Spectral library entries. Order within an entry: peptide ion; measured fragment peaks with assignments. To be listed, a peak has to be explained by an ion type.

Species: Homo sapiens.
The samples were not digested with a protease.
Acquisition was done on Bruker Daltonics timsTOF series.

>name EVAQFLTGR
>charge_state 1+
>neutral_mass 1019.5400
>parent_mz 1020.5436
mass/charge|rel_int [%]|ion
299.170|2|internal VAQ
347.167|7|internal AQF
410.205|7|b4-H2O
428.208|11|b4
429.218|5|b4+i
490.259|8|internal QFLT
547.280|10|a5
557.267|11|b5-H2O
575.279|48|b5
593.336|27|y5
660.362|8|a6
670.345|5|b6-H2O
688.360|23|b6
704.356|8|y6-NH3
721.403|3|y6
771.378|4|b7-H2O
775.409|6|y7-NH3
789.418|9|b7
792.426|8|y7
828.414|5|b8-H2O
891.504|52|y8
1002.525|100|p-H2O
Estimated confidence: 99%